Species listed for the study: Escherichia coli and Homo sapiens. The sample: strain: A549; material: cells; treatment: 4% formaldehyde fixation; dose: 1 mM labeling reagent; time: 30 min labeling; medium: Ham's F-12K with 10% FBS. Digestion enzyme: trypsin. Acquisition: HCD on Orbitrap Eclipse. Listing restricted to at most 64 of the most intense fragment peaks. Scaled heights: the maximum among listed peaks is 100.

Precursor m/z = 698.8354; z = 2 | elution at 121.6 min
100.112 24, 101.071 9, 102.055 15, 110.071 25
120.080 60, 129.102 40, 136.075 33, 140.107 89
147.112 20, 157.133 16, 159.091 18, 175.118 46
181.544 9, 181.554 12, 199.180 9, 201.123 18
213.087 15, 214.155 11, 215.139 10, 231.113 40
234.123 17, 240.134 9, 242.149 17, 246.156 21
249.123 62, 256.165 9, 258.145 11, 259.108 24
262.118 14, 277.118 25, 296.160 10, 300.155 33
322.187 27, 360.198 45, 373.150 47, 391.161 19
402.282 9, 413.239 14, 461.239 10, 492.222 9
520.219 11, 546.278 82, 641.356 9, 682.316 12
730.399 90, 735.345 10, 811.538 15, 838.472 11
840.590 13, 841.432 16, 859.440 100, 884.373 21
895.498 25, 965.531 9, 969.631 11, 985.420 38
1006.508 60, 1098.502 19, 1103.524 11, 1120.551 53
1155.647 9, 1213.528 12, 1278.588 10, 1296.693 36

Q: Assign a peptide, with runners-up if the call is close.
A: {"EFNFEK[Propionyl]WNAR": 0.90}

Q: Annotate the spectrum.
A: 175.118 is y1; 246.156 is y2; 360.198 is y3; 546.278 is y4; 730.399 is y5; 859.440 is y6; 1006.508 is y7; 1120.551 is y8; 277.118 is b2; 391.161 is b3; 841.432 is y6-H2O; 1103.524 is y8-NH3; 259.108 is b2-H2O; 373.150 is b3-H2O; 520.219 is b4-H2O; 102.055 is a1; 249.123 is a2; 234.123 is internal FN-CO; 262.118 is internal FN; 461.239 is internal FEK[Propionyl]; 120.080 is immonium F; 159.091 is immonium W

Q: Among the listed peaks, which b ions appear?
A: b2 and b3.

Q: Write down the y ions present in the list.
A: y1, y2, y3, y4, y5, y6, y7 and y8.